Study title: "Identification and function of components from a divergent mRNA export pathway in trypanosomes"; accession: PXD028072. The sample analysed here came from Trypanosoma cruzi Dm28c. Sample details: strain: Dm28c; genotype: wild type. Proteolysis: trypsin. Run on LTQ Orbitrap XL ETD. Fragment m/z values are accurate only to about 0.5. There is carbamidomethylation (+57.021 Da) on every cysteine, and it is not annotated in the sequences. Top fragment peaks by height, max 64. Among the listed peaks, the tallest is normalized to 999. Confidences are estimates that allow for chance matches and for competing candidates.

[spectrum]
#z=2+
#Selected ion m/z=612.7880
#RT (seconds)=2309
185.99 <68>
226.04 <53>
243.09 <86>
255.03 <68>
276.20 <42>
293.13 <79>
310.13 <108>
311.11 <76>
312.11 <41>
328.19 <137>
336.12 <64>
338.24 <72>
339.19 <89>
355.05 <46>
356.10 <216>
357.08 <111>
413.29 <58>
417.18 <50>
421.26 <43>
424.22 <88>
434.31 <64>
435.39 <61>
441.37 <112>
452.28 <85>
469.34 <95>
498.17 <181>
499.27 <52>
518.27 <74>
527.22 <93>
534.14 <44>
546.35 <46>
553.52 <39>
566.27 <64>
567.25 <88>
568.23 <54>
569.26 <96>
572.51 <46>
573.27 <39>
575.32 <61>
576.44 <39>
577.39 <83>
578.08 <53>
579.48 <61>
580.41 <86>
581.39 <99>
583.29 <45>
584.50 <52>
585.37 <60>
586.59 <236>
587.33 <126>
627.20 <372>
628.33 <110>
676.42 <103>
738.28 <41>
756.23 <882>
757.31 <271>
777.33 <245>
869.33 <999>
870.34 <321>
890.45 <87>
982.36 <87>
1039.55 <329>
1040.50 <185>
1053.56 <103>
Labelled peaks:
185.99: b2
226.04: b3-17
243.09: b3
328.19: a4
339.19: b4-17
356.10: b4
452.28: b5-17
469.34: b5
498.17: y3
499.27: y3 iso1
627.20: y4
628.33: y4 iso1
738.28: y5-18
756.23: y5
757.31: y5 iso1
869.33: y6
870.34: y6 iso1
982.36: y7
1039.55: y8
1040.50: y8 iso1
What it could be:
  GQGIIEECYR (confidence 99%)
Mods: only the fixed ones; Monoisotopic mass: 1223.5605 Da; Cleavages seen: 6 of 9; Taxon: Trypanosoma cruzi; Stretches of unproven order: G1-Q2, C8-R10